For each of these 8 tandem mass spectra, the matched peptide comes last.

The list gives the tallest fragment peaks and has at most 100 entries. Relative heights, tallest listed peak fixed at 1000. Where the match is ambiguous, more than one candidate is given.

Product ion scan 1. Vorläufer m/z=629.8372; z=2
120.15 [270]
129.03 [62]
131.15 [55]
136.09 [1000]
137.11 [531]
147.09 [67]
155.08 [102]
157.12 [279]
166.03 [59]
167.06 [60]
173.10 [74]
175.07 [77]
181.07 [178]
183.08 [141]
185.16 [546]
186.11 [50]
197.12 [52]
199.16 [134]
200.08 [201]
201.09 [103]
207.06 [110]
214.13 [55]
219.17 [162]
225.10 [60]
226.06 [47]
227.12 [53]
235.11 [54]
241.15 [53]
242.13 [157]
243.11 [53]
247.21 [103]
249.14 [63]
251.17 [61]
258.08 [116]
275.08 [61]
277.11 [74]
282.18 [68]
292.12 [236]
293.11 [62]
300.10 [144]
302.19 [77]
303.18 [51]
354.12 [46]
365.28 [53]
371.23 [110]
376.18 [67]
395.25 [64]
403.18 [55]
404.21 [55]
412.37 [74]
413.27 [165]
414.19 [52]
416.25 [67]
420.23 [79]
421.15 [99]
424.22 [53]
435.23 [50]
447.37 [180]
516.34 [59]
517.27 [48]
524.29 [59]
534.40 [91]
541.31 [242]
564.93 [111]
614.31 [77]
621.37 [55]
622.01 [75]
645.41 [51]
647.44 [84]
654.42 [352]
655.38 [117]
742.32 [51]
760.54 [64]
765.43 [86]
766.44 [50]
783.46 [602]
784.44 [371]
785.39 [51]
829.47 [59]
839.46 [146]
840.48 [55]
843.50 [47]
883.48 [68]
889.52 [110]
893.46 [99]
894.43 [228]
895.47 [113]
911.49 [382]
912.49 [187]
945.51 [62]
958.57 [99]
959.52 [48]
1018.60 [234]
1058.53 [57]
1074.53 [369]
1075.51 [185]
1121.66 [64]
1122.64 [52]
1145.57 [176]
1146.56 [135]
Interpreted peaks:
mz,ion
300.10,y2
413.27,y3
541.31,y4
654.42,y5
783.46,y6
911.49,y7
1074.53,y8
1145.57,y9
282.18,y2-H2O
395.25,y3-H2O
524.29,y4-NH3
765.43,y6-H2O
893.46,y7-H2O
894.43,y7-NH3
447.37,y7-H2O++
829.47,b7-NH3
157.12,a2
185.16,y1 or b2
136.09,imm Y
414.19,y3 isotope
655.38,y5 isotope
784.44,y6 isotope
895.47,y7-NH3 isotope
912.49,y7 isotope
1075.51,y8 isotope
1146.56,y9 isotope
Assignment: LAYQELQIDR[+10.0083] [0.99]
Bonds covered: 8 of 9 | Precursor neutral mass: 1257.660 Da

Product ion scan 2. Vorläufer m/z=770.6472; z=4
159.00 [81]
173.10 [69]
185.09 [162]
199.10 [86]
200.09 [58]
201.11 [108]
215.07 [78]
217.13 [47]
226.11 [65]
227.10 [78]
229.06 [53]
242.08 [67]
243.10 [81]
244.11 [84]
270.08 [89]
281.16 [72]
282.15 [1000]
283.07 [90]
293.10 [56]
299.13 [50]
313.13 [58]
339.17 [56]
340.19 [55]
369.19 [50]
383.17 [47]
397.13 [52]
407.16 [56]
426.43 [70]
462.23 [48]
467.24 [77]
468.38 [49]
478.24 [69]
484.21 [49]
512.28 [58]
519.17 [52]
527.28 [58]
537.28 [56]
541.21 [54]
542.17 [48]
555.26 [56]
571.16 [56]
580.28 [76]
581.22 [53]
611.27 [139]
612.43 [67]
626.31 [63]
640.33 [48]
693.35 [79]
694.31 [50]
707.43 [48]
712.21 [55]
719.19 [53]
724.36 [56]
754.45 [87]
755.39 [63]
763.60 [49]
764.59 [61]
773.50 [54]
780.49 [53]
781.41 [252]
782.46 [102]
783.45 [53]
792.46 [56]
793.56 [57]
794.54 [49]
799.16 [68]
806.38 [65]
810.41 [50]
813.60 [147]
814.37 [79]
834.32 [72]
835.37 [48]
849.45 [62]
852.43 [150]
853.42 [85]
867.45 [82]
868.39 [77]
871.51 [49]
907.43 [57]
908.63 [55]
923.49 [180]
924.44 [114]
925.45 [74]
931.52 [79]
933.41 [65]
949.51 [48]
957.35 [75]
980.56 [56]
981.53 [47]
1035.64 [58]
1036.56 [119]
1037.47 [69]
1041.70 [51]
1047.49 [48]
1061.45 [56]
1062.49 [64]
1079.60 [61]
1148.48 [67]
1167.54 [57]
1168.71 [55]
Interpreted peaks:
mz,ion
185.09,y1
282.15,y2
397.13,y3
199.10,y3++
512.28,y4
611.27,y5
724.36,y6
781.41,y7
852.43,y8
923.49,y9
1036.56,y10
1167.54,y11
159.00,b2
555.26,b6
626.31,b7
754.45,b8
867.45,b9
980.56,b10
1079.60,b11
270.08,b3-H2O
537.28,b6-H2O
849.45,b9-H2O
612.43,y5 isotope
782.46,y7 isotope
853.42,y8 isotope
924.44,y9 isotope
1037.47,y10 isotope
Assignment: ASEPGLAQLLVDQIYENAMIAAGLVDDPR[+10.0083] [0.99]
Bonds covered: 18 of 28 | Precursor neutral mass: 3078.560 Da

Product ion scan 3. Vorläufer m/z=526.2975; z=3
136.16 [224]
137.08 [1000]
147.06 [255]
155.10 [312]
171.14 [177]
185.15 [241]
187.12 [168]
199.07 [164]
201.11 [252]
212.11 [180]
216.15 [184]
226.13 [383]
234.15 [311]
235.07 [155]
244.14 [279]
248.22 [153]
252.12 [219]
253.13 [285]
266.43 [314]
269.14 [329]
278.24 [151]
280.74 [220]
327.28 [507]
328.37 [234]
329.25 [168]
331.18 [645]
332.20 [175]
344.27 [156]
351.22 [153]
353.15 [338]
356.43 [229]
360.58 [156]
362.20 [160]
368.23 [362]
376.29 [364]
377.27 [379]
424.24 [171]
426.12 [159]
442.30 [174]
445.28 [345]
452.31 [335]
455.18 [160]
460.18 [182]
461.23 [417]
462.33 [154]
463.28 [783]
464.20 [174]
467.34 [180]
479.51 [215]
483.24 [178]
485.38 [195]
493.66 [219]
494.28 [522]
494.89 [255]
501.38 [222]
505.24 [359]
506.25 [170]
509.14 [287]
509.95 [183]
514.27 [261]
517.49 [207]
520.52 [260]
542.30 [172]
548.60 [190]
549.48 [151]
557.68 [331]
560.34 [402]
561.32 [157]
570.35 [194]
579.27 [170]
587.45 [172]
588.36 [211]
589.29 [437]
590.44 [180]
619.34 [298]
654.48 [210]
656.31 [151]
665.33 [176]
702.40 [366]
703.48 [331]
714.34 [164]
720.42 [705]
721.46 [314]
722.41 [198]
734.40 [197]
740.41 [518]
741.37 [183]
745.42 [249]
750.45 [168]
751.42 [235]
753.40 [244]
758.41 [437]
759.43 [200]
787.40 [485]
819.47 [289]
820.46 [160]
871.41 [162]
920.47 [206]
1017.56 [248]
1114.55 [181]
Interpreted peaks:
mz,ion
155.10,y1
212.11,y2
269.14,y3
368.23,y4
505.24,y5
619.34,y6
720.42,y7
819.47,y8
920.47,y9
461.23,y9++
1017.56,y10
1114.55,y11
557.68,y11++
234.15,b2
362.20,b3
463.28,b4
560.34,b5
280.74,b5++
758.41,b7
137.08,y1-H2O
252.12,y3-NH3
351.22,y4-NH3
216.15,b2-H2O
445.28,b4-H2O
542.30,b5-H2O
520.52,precursor-H2O+++
464.20,b4 isotope
561.32,b5 isotope
721.46,y7 isotope
759.43,b7 isotope
820.46,y8 isotope
Assignment: K[+8.0142]PQTPPTVTNHVGGK[+8.0142] [0.99]
Bonds covered: 13 of 14 | Precursor neutral mass: 1575.871 Da

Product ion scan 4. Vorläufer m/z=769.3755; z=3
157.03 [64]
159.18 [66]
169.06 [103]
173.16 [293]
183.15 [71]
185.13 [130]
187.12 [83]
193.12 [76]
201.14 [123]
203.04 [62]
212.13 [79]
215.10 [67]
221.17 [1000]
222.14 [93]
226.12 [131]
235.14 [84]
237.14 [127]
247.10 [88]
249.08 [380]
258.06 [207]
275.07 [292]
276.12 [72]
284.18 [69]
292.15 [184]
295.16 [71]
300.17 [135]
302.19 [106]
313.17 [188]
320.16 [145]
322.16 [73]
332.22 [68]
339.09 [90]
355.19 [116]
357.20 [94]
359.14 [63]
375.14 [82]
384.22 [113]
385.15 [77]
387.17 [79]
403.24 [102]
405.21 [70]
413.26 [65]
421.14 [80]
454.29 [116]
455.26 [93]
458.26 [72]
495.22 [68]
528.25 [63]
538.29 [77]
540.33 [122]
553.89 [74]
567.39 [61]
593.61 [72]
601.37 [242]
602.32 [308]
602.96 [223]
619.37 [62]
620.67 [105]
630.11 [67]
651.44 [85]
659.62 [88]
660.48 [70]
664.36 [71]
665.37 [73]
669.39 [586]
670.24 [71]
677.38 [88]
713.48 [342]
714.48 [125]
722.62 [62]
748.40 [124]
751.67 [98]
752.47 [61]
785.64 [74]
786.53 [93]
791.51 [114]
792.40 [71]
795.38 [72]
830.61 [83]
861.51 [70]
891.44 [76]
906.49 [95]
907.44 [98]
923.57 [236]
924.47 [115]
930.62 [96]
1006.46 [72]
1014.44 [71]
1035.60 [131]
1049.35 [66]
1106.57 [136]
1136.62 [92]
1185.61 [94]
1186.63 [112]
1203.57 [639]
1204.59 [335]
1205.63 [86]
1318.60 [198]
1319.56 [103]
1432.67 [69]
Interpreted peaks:
mz,ion
226.12,y2
313.17,y3
157.03,y3++
540.33,y5
677.38,y6
791.51,y7
906.49,y8
1106.57,y10
553.89,y10++
1203.57,y11
602.32,y11++
1318.60,y12
249.08,b2
320.16,b3
421.14,b4
295.16,y3-H2O
1185.61,y11-H2O
302.19,b3-H2O
221.17,a2
292.15,a3
792.40,y7 isotope
1204.59,y11 isotope
1319.56,y12 isotope
Assignment: TFATYGYALDPSLDNHQVSAK[+8.0142] [0.99]
Bonds covered: 12 of 20 | Precursor neutral mass: 2305.105 Da

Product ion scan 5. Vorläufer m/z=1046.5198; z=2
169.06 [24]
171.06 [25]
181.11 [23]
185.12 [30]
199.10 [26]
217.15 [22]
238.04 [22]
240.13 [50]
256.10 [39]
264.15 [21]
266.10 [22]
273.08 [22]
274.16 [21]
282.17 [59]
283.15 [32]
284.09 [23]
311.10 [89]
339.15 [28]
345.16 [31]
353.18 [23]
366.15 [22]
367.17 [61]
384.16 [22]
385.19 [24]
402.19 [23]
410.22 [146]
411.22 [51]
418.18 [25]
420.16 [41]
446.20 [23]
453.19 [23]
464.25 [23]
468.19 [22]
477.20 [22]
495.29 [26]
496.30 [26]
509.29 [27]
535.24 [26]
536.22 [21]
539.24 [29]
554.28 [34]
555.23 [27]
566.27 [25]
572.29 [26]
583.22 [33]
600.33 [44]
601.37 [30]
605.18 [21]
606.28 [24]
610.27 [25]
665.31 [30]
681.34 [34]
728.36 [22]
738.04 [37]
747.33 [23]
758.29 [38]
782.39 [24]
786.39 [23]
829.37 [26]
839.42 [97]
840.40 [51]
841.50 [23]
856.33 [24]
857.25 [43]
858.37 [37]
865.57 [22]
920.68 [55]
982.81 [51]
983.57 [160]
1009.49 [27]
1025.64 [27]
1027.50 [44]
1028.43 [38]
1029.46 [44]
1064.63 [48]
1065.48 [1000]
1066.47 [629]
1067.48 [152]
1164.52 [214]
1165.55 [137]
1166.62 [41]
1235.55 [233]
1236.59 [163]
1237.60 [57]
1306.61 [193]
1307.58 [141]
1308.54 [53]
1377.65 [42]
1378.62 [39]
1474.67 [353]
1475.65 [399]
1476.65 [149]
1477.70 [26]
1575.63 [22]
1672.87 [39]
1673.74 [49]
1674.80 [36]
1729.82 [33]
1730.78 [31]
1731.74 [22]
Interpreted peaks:
mz,ion
185.12,y1
282.17,y2
353.18,y3
410.22,y4
539.24,y5
610.27,y6
681.34,y7
782.39,y8
839.42,y9
1065.48,y11
1164.52,y12
1235.55,y13
1306.61,y14
1377.65,y15
1474.67,y16
1672.87,y18
1729.82,y19
420.16,b4
786.39,b8
1027.50,b11
264.15,y2-H2O
217.15,b2-H2O
345.16,b3-H2O
402.19,b4-H2O
600.33,b6-H2O
1009.49,b11-H2O
758.29,a8
829.37,a9
411.22,y4 isotope
1066.47,y11 isotope
1165.55,y12 isotope
1307.58,y14 isotope
1378.62,y15 isotope
1475.65,y16 isotope
1673.74,y18 isotope
1730.78,y19 isotope
Assignment: FSQGPTPAAAVPEGTAAEGAPR[+10.0083] [0.99]
Bonds covered: 17 of 21 | Precursor neutral mass: 2091.025 Da

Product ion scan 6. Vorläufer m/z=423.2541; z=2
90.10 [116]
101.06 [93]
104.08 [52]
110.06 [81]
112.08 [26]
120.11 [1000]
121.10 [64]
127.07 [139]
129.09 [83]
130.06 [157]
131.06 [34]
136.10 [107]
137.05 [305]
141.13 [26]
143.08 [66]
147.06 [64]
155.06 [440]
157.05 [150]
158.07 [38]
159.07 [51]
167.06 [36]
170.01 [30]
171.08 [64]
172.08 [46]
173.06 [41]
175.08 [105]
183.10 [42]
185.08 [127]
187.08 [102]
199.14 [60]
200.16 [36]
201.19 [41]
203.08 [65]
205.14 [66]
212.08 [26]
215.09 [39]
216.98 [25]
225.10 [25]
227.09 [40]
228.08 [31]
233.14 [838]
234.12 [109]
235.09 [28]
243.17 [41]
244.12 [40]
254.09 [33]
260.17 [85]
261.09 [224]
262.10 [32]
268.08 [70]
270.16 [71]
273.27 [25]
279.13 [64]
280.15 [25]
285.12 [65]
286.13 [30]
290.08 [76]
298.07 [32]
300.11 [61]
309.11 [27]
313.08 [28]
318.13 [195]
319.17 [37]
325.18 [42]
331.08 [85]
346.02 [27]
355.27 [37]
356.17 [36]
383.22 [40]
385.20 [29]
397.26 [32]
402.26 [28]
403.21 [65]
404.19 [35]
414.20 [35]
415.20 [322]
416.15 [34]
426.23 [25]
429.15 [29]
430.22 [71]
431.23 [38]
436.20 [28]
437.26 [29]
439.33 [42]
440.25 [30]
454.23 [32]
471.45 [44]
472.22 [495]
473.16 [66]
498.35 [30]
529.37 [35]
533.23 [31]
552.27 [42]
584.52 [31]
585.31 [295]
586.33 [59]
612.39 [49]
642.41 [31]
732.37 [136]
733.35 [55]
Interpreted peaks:
mz,ion
155.06,y1
318.13,y2
415.20,y3
472.22,y4
585.31,y5
732.37,y6
261.09,b2
137.05,y1-H2O
300.11,y2-H2O
243.17,b2-H2O
233.14,a2
120.11,imm F
136.10,imm Y
416.15,y3 isotope
473.16,y4 isotope
586.33,y5 isotope
733.35,y6 isotope
Assignment: LFLGPYK[+8.0142] [0.99]
Bonds covered: 6 of 6 | Precursor neutral mass: 844.494 Da

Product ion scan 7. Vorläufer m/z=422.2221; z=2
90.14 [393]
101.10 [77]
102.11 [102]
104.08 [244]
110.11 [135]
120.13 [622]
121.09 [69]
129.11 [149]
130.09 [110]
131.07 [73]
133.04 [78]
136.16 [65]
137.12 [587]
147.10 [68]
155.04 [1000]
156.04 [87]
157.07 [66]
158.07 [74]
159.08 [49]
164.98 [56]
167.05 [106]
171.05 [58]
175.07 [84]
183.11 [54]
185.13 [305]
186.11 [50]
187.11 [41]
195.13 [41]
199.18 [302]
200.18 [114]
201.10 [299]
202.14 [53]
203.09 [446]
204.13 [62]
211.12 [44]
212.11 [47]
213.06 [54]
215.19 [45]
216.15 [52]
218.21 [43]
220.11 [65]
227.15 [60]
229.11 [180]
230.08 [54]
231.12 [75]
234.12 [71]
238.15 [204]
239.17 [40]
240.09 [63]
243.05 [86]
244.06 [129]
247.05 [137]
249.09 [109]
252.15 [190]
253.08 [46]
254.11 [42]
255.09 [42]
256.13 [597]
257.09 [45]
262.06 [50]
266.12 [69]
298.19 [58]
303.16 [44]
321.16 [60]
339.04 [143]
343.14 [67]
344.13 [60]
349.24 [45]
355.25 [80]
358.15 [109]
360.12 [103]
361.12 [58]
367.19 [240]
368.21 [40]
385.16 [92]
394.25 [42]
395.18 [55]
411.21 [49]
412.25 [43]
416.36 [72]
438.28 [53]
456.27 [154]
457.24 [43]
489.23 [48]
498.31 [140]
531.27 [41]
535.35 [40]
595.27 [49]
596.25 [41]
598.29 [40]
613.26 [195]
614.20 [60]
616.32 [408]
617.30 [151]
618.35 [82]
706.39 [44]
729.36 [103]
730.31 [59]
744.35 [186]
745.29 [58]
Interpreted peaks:
mz,ion
155.04,y1
256.13,y2
385.16,y3
498.31,y4
613.26,y5
744.35,y6
231.12,b2
137.12,y1-H2O
238.15,y2-H2O
367.19,y3-H2O
595.27,y5-H2O
213.06,b2-H2O
203.09,a2
104.08,imm M
614.20,y5 isotope
745.29,y6 isotope
Assignment: VMDLETK[+8.0142] [0.99]
Bonds covered: 6 of 6 | Precursor neutral mass: 842.430 Da

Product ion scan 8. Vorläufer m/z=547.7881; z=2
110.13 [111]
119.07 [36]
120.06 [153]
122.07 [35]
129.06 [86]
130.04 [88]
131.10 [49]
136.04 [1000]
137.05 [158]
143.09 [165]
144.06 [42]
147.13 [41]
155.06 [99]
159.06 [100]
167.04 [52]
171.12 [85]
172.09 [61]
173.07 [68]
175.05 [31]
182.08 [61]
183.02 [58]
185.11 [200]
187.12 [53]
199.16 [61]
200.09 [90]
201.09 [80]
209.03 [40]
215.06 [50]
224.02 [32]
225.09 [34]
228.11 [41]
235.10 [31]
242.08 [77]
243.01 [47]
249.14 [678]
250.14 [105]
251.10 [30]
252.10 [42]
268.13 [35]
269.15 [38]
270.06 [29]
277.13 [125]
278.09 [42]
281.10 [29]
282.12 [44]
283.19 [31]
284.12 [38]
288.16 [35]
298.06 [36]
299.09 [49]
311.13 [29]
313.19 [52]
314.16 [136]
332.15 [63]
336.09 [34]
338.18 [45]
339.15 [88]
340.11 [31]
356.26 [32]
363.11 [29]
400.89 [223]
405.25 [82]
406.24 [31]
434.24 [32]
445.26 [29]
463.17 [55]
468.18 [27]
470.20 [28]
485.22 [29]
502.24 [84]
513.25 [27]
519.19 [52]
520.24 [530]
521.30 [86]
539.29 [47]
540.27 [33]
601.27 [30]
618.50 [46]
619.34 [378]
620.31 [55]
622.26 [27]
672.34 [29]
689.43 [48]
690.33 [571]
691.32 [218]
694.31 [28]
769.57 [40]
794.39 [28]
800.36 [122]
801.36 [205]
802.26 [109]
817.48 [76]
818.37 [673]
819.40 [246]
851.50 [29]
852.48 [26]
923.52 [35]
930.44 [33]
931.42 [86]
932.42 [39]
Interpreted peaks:
mz,ion
185.11,y1
332.15,y2
463.17,y3
520.24,y4
619.34,y5
690.33,y6
818.37,y7
931.42,y8
277.13,b2
405.25,b3
314.16,y2-H2O
502.24,y4-H2O
800.36,y7-H2O
801.36,y7-NH3
249.14,a2
120.06,imm F
406.24,b3 isotope
521.30,y4 isotope
620.31,y5 isotope
691.32,y6 isotope
802.26,y7-NH3 isotope
819.40,y7 isotope
932.42,y8 isotope
Assignment: YLQAVGMFR[+10.0083] [0.99]
Bonds covered: 8 of 8 | Precursor neutral mass: 1093.562 Da

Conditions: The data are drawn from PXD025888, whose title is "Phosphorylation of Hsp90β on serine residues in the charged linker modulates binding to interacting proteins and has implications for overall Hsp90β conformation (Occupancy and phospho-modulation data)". Species sampled: Homo sapiens. The data come from Orbitrap Fusion. Fragment masses are of low resolution, good to about 0.5 m/z.